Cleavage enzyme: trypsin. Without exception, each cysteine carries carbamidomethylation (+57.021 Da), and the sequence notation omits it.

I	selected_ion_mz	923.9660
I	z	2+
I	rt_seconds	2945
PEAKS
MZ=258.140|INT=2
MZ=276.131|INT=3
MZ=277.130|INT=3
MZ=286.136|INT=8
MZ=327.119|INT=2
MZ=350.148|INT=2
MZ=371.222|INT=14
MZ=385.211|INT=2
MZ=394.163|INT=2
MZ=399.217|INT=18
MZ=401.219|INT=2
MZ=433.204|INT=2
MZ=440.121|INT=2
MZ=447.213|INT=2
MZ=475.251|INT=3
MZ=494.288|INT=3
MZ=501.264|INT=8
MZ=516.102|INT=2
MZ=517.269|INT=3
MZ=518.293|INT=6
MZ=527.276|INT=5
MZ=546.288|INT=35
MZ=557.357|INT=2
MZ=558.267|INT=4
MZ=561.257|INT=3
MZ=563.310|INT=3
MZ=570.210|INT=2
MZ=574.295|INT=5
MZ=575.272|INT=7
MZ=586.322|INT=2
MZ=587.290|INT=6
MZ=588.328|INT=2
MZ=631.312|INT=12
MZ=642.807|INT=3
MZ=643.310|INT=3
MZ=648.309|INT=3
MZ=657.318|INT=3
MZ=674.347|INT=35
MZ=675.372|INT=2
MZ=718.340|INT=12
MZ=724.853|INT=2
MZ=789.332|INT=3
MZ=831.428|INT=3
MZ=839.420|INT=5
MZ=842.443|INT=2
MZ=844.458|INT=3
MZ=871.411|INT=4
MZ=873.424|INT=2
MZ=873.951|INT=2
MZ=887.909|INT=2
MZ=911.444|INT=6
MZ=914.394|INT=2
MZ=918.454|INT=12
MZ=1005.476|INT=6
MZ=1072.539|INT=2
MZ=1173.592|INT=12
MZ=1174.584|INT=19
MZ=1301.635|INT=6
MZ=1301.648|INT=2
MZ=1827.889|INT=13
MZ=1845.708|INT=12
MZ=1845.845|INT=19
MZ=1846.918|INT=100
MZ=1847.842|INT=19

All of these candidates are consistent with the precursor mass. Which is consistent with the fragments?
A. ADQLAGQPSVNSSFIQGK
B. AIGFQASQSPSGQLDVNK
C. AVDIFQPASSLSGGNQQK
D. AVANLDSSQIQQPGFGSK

C. Looking at matched b and y ions, we get 0 for A, 3 for B, 16 for C and 0 for D.

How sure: 0.99
Matched peaks: y4+ (517.269), y5+ (574.295), y6+ (631.312), y7+ (718.340), y8+ (831.428), y9+ (918.454), y10+ (1005.476), y12+ (1173.592), y12++ (587.290), y13+ (1301.648), y14++ (724.853), b3+ (286.136), b4+ (399.217), b5+ (546.288), b6+ (674.347), b8+ (842.443), y13-NH3++ (642.807), b6-NH3+ (657.318), b9-H2O+ (911.444), a3+ (258.140), a5+ (518.293), precursor+ (1846.918), VDIF internal (475.251), y13-NH3++ 13C (643.310)